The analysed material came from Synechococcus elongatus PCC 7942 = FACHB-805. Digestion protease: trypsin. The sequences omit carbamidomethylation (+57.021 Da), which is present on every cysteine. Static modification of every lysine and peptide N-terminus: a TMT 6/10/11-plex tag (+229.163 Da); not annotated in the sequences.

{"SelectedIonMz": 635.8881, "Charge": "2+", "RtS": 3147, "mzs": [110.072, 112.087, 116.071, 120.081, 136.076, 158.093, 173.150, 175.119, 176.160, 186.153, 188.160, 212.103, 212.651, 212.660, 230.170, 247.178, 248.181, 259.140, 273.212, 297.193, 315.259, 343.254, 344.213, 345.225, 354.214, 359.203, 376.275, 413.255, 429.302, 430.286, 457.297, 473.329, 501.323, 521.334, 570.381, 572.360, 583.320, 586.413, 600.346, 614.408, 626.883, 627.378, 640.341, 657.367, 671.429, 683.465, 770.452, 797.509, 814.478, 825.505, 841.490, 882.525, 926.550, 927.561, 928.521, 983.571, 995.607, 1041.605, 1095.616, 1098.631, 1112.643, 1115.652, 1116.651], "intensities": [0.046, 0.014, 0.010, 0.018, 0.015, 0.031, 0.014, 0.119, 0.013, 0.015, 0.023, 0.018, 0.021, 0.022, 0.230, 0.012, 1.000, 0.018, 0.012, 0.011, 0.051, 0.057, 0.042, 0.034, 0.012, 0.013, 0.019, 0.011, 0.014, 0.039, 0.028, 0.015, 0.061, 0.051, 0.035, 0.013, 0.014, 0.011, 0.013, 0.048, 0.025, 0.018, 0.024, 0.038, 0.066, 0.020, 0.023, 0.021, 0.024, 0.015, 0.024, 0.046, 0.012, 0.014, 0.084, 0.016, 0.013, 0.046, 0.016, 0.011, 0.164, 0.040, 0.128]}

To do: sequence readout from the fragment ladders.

The neutral mass is 1269.762 Da for the 2+ precursor at m/z 635.8881.

y ladder, starting at 19.018 for water plus a proton, read from the C-terminus:
y1 175.119: +156.101 = R
y 600.346: +425.227 = an unresolved gap
y 657.367: +57.021 = G
y 770.452: +113.085 = L/I
y 841.490: +71.038 = A
y 928.521: +87.031 = S
Remaining mass between the last y ion and MH+: 342.25 = L/I with the terminal +229.16

Reading the b ions from the N-terminus, with a proton (1.007) as the start:
b1 343.254: +342.247 = L/I with the terminal +229.16
b2 430.286: +87.032 = S
b3 501.323: +71.037 = A
b4 614.408: +113.085 = L/I
b5 671.429: +57.021 = G
b7 825.505: +154.076 = a gap (could be G + P, in either order)
b8 882.525: +57.020 = G
b9 995.607: +113.082 = L/I
Difference between MH+ less water and the last b ion: 257.15 = a gap (could be R + T, in either order)

Given the precursor mass, the b ion at 995.607 and the y ion at 175.119 break bonds that are 101.05 apart: T

Partial sequence: LSALG[gap 154.076]GLTR. L = Leu or Ile.

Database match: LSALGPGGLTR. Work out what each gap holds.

154.076 Da is PG, whose residues add up to 154.074.
Total: 1269.761 Da calculated, 1269.762 Da from the precursor.

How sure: 99%
Annotation: 230.17 -> intact tag | 175.12 -> y1 | 928.52 -> y10 | 671.43 -> b5 | 501.32 -> b3 | 343.25 -> b1 | 315.26 -> a1 | 614.41 -> b4 | 882.53 -> b8 | 430.29 -> b2 | 657.37 -> y7 | 158.09 -> y1-NH3 | 626.88 -> p-H2O^2 | 841.49 -> y9 | 640.34 -> y7-NH3 | 770.45 -> y8 | 797.51 -> a7 | 259.14 -> y2-NH3 | 627.38 -> p-NH3^2 | 212.10 -> internal GPG | 473.33 -> a3 | 825.51 -> b7 | 583.32 -> y6-NH3 | 112.09 -> immonium R-NH3 | 600.35 -> y6 | 995.61 -> b9 | 586.41 -> a4